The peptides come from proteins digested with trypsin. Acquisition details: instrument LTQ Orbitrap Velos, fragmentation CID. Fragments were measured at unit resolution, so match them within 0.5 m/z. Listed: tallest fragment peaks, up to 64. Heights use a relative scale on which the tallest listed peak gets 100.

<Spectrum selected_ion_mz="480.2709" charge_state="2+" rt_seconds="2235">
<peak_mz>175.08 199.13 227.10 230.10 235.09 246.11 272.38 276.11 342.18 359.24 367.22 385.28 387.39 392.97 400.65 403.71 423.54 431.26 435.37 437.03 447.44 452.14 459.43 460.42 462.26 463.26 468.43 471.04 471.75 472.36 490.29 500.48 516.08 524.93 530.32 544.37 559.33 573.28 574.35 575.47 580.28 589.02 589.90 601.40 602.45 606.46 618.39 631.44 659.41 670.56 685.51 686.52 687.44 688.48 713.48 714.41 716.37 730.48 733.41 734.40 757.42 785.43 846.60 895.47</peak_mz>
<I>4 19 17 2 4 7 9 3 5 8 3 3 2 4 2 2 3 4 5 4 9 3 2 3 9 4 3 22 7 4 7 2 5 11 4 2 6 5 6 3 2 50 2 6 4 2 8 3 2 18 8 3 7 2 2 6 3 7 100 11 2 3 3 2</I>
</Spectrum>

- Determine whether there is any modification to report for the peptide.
  No, nothing to report.

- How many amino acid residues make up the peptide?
  A total of 8 residues.

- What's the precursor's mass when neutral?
  From (m/z − 1.00728) × 2 we get 958.527 Da.

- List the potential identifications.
  LIDQMIAR
Conf.: 99%

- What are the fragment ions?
  y1 (175.08); a2 (199.13); b2 (227.10); y2 (246.11); y3 (359.24); y6^2+ (367.22); precursor-18^2+ (471.04); y4 (490.29); a5 (573.28); y5 (618.39); b6 (714.41); y6-17 (716.37); y6 (733.41); y6 isotope (734.40); a7 (757.42); b7 (785.43)

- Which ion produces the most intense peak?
  The signal at m/z 733.41 corresponds to y6, namely the last 6 residues (DQMIAR), charge 1+.